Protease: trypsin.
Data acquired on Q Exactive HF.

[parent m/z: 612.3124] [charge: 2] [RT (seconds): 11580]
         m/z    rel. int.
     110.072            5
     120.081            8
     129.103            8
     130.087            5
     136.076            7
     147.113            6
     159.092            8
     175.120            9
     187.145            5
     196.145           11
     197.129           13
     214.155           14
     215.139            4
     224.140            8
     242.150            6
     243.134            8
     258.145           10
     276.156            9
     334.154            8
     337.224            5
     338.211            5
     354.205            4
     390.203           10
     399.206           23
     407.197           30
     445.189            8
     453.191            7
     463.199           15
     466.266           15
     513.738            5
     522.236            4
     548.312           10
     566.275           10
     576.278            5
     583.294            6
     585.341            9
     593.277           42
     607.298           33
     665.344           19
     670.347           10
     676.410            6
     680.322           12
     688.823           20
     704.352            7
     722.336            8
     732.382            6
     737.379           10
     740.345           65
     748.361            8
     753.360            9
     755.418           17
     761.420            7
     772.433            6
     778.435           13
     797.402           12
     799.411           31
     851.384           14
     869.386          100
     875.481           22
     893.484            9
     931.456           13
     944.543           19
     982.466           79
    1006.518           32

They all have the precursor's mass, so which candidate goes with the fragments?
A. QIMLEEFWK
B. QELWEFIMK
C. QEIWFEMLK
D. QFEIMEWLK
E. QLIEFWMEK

Best fit: E

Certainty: 99%
Assignments: {"Imm-F": 120.08, "y1-H2O": 129.10, "y1-NH3": 130.09, "y1": 147.11, "Imm-W": 159.09, "a2": 214.16, "int(IE-CO)": 215.14, "b2-H2O": 224.14, "b2": 242.15, "int(IE)": 243.13, "y2-H2O": 258.15, "y2": 276.16, "int(FW)": 334.15, "b3-H2O": 337.22, "b3-NH3": 338.21, "int(IEF)": 390.20, "y3": 407.20, "int(EFW-H2O)": 445.19, "int(EFW)": 463.20, "b4-H2O": 466.27, "y4": 593.28, "y5-H2O": 722.34, "y5": 740.35, "b6-H2O": 799.41, "y6-H2O": 851.38, "y6": 869.39, "y7": 982.47}